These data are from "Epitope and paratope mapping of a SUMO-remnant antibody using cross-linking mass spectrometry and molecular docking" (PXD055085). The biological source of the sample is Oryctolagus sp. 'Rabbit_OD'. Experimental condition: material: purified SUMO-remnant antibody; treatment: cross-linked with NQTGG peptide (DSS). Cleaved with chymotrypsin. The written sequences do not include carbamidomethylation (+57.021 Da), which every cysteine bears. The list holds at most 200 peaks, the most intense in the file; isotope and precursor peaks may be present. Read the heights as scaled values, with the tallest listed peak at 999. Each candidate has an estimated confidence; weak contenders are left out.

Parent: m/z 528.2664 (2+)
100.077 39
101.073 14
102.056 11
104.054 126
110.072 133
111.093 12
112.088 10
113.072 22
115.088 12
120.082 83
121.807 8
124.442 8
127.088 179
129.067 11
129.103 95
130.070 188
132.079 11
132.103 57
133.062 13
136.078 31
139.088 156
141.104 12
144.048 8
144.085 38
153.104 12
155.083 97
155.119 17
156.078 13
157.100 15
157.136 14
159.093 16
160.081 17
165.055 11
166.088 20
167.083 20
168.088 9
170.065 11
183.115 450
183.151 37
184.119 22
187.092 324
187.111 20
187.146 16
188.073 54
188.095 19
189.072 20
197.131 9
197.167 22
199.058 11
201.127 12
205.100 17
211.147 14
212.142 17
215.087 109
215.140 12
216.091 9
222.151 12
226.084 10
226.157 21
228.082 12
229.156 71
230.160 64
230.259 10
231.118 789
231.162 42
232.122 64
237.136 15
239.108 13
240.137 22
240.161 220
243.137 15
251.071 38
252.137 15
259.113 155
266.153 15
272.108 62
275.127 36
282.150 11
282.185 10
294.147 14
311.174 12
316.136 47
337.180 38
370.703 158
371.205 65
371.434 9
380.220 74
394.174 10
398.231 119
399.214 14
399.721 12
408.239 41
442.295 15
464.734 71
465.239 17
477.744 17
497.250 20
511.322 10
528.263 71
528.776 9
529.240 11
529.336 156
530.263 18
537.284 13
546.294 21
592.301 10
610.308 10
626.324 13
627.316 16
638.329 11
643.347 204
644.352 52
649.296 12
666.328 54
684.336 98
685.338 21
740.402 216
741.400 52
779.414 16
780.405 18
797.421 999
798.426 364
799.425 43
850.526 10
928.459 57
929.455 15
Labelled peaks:
132.103	y1
546.294	y4
643.347	y5
740.402	y6
370.703	y6++
797.421	y7
399.214	y7++
928.459	y8
464.734	y8++
259.113	b2
316.136	b3
243.137	y2-H2O
626.324	y5-NH3
779.414	y7-H2O
780.405	y7-NH3
100.077	a1
231.118	a2
127.088	int(GP-CO)
155.083	int(GP)
189.072	int(MG)
252.137	int(GPP)
408.239	int(GPPR)
102.056	E immonium
104.054	M immonium
112.088	R-NH3 immonium
232.122	a2 isotope
371.205	y6++ isotope
465.239	y8++ isotope
644.352	y5 isotope
741.400	y6 isotope
798.426	y7 isotope
799.425	y7 2nd isotope
929.455	y8 isotope
Putative peptide: (+26)-TMGPPREEL, 75% / something unlisted, 25%
Precursor neutral mass: 1054.518 Da